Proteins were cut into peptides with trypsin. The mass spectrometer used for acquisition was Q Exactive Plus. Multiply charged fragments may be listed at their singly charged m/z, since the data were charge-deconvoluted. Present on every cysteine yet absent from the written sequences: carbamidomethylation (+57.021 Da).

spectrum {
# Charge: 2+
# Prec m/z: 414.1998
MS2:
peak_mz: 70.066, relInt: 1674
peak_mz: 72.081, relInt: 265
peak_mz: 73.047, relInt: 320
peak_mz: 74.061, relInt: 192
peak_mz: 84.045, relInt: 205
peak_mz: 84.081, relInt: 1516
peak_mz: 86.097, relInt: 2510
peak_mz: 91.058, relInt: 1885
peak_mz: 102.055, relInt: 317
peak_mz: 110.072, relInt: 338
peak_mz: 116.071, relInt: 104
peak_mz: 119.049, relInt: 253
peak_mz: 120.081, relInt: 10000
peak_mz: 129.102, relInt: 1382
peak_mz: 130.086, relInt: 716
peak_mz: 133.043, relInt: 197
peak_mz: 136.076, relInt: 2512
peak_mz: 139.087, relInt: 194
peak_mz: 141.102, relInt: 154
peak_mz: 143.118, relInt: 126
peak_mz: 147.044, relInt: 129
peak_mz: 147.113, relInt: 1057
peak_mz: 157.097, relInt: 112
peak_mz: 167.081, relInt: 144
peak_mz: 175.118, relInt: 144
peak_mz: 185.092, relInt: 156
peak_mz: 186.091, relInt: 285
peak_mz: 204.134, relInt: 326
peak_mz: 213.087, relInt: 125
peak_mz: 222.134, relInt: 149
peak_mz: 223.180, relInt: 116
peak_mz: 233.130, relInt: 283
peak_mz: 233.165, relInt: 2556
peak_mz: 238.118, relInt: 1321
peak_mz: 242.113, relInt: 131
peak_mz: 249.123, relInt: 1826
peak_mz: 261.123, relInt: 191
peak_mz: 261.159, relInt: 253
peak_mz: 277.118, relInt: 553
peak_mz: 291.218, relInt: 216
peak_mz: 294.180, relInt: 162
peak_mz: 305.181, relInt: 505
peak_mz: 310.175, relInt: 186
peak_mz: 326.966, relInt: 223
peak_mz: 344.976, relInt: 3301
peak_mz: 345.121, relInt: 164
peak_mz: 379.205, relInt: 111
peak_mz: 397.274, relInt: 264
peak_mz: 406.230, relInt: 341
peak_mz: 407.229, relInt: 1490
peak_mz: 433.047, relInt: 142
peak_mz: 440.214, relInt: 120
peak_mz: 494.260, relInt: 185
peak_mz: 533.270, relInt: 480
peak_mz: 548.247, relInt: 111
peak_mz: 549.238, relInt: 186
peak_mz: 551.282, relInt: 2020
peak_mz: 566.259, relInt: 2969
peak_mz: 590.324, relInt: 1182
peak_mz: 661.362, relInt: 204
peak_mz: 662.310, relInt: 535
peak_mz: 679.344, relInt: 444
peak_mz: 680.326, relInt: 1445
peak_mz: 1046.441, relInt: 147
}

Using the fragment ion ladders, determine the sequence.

The precursor ion at m/z 414.1998 carries charge 2+, so its neutral mass is 826.385 Da.

y-ion ladder, read starting at the C-terminus, from H2O plus a proton (19.018):
y1 147.113: +128.095 = K
y2 310.175: +163.062 = Y
y3 407.229: +97.054 = P
y4 494.260: +87.031 = S
y5 551.282: +57.022 = G
y6 680.326: +129.044 = E
Remaining mass between the last y ion and MH+: 147.07 = F

The matched sequence, FEGSPYK, has a theoretical mass of 826.386 Da.

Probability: 0.99
What each peak is: 120.081 = F immonium, 136.076 = Y immonium, 551.282 = y5, 249.123 = a2, 70.066 = P immonium, 84.081 = K-NH3 immonium, 407.229 = y3, 680.326 = y6, 129.102 = y1-H2O, 147.113 = y1, 130.086 = y1-NH3, 277.118 = b2, 662.310 = y6-H2O, 533.270 = y5-H2O, 102.055 = E immonium, 233.130 = internal-PY-CO, 84.045 = E-H2O immonium, 261.123 = internal-PY, 310.175 = y2, 494.260 = y4, 185.092 = internal-SP, 167.081 = internal-SP-H2O, 242.113 = internal-GSP, 157.097 = internal-SP-CO